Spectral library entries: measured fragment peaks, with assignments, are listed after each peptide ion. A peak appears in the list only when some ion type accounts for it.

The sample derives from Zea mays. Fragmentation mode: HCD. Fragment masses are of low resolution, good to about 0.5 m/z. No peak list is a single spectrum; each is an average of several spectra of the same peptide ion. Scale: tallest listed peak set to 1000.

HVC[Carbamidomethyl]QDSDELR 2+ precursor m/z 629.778
1022.48 1000 = y8
209.21 714 = a2
237.10 496 = b2
1023.59 367 = y8 isotope
288.23 364 = y2
1121.56 268 = y9
619.45 230 = y5
175.09 219 = y1
417.37 150 = y3
1122.54 140 = y9 isotope
862.45 117 = y7
844.51 100 = y7-H2O
1005.54 92 = y8-NH3
734.43 86 = y6
971.50 77 = b8
514.40 74 = y4-H2O
525.38 62 = b4
602.48 56 = y5-NH3
ID confidence: firm

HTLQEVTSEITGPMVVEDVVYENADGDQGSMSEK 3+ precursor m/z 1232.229
1239.71 1000 = b11
1025.59 953 = b9
1138.67 831 = b10
812.48 707 = b15^2+
1367.63 703 = y13
1007.55 688 = b9-H2O
136.03 668 = Y immonium
938.52 625 = y9
1238.66 591 = y12
1139.71 573 = b10 isotope
708.51 512 = b6
609.33 500 = b5
638.41 497 = y6
129.19 494 = y1-H2O
697.59 490 = b13^2+
1240.62 486 = b11 isotope
581.46 477 = y5
363.25 477 = y3
480.30 476 = b4
763.06 468 = b14^2+
1296.74 460 = b12
ID confidence: firm